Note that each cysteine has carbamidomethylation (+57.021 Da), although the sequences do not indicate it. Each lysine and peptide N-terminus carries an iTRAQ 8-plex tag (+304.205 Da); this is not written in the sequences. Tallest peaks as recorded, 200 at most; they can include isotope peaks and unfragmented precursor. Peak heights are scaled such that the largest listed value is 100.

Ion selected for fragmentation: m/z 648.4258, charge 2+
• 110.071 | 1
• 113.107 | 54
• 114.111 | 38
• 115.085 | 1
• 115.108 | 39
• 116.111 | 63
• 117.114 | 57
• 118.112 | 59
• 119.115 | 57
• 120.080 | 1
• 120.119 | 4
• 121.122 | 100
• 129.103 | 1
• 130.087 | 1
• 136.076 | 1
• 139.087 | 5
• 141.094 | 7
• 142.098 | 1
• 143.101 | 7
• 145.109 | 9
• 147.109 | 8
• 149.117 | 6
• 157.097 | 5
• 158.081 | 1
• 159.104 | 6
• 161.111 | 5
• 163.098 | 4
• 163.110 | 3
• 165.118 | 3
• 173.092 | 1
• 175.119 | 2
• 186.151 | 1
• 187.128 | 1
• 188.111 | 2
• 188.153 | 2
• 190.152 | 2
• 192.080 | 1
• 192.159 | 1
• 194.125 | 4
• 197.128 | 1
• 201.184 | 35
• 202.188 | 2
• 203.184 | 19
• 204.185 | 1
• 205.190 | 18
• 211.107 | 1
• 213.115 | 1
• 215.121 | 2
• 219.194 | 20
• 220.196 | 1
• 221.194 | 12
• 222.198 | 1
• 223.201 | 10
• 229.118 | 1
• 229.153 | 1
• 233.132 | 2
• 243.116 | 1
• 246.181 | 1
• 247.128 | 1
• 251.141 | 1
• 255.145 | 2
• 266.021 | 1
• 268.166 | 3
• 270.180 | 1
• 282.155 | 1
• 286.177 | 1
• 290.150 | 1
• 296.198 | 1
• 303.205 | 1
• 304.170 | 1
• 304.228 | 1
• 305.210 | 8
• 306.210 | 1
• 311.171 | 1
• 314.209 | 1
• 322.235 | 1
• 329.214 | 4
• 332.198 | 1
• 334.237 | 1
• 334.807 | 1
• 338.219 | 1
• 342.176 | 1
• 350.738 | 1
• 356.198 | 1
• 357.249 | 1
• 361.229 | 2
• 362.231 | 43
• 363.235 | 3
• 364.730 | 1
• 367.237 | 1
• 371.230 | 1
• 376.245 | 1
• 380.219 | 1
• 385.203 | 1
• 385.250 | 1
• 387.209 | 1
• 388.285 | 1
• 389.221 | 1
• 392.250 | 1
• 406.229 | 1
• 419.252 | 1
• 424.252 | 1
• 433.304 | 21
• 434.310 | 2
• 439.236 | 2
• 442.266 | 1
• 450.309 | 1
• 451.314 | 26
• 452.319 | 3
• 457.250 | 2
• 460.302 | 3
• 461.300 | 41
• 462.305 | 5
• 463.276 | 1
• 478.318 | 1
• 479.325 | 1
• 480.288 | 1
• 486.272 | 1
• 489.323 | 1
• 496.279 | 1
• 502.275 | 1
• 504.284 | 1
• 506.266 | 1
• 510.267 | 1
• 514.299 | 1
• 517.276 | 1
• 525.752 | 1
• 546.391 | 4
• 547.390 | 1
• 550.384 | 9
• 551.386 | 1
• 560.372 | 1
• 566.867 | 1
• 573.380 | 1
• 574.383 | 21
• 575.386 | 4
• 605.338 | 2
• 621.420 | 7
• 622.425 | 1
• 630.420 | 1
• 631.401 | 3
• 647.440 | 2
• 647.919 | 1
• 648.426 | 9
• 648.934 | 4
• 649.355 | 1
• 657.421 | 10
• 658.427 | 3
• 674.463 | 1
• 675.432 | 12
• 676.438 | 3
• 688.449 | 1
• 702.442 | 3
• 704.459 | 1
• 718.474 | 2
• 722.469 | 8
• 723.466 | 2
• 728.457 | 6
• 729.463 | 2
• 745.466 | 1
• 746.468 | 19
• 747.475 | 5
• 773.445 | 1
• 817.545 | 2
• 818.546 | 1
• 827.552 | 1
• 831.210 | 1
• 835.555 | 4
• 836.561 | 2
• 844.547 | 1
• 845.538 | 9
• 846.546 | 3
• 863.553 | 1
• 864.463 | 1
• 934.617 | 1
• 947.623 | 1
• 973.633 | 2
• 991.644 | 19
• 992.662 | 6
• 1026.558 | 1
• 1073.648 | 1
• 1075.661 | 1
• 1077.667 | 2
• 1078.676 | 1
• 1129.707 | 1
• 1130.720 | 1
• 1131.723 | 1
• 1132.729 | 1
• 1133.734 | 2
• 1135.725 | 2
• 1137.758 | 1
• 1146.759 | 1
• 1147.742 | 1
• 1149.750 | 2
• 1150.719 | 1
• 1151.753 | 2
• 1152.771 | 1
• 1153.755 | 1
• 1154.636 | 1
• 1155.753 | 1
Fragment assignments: 451.31 [y1], 550.38 [y2], 621.42 [y3], 722.47 [y4], 835.56 [y5], 934.62 [y6], 362.23 [b1], 461.30 [b2], 574.38 [b3], 675.43 [b4], 746.47 [b5], 845.54 [b6], 704.46 [y4-H2O], 817.55 [y5-H2O], 657.42 [b4-H2O], 728.46 [b5-H2O], 334.24 [a1], 433.30 [a2], 546.39 [a3], 647.44 [a4], 718.47 [a5], 648.43 [precursor++], 173.09 [int. TA], 268.17 [int. LTA-H2O], 286.18 [int. LTA], 305.21 [tag ion], 113.11 [reporter ion], 114.11 [reporter ion], 115.11 [reporter ion], 116.11 [reporter ion], 117.11 [reporter ion], 118.11 [reporter ion], 119.12 [reporter ion], 120.12 [reporter ion], 121.12 [reporter ion], 306.21 [tag ion 13C], 363.24 [b1 13C], 434.31 [a2 13C], 452.32 [y1 13C], 462.31 [b2 13C], 547.39 [a3 13C], 551.39 [y2 13C], 575.39 [b3 13C], 622.43 [y3 13C], 658.43 [b4-H2O 13C], 676.44 [b4 13C], 723.47 [y4 13C], 729.46 [b5-H2O 13C], 747.48 [b5 13C], 818.55 [y5-H2O 13C], 836.56 [y5 13C], 846.55 [b6 13C]
Rank 1: GVLTAVK [0.99]
Elemental formula: C45[13C]14H106N14[15N]2O15; Monoisotopic mass: 1294.8434 Da; Precursor mass error: -4.9 ppm; Explained intensity: 69%; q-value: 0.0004; Neutral mass: 1294.837 Da; Order taken from the database: none

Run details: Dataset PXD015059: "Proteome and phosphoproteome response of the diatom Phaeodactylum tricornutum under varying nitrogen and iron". The sample material stems from Phaeodactylum tricornutum. The sample: material: cells. The enzyme used for digestion was trypsin. Measured on LTQ Orbitrap Velos.